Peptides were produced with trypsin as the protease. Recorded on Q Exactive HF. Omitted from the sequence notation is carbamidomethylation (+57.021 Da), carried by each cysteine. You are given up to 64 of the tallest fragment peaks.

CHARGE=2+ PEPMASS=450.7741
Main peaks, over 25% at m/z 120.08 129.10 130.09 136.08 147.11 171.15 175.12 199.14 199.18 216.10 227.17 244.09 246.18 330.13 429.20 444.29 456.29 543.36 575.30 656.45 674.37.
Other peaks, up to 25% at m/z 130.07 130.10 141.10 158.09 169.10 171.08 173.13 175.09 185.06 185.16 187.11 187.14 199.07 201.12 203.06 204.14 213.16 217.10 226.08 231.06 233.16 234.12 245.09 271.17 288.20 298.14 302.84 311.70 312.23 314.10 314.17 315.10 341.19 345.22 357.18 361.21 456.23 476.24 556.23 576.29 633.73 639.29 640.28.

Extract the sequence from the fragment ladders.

The precursor at m/z 450.7741, charge 2+, has a neutral mass of 899.534 Da.

y series, C-terminal residue first, counted from water plus a proton (19.018):
y1 147.11: +128.09 = K
y2 246.18: +99.07 = V
y3 361.21: +115.03 = D
y4 476.24: +115.03 = D
y5 575.30: +99.06 = V
y6 674.37: +99.07 = V
From the last y ion to the whole peptide (MH+): 226.17 = perhaps L/I + L/I

The steps fix [226.17 Da]VVDDVK, where a mass stands for residues that they leave open.

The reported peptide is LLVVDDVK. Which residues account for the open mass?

LL weighs 226.168, for the gap of 226.17.
Calculated mass 899.533 Da; observed 899.534 Da.

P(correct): 0.99
Matched peaks: 199.18: a2; 246.18: y2; 330.13: internal VDD; 429.20: internal VVDD; 129.10: y1-18; 147.11: y1; 227.17: b2; 130.09: y1-17; 575.30: y5; 674.37: y6; 476.24: y4; 361.21: y3; 312.23: internal LVV
Likely interfering peptide: NELVVLGR [z=2] - 175.12: y1; 244.09: b2; 345.22: y3; 357.18: b3; 444.29: y4; 543.36: y5; 656.45: y6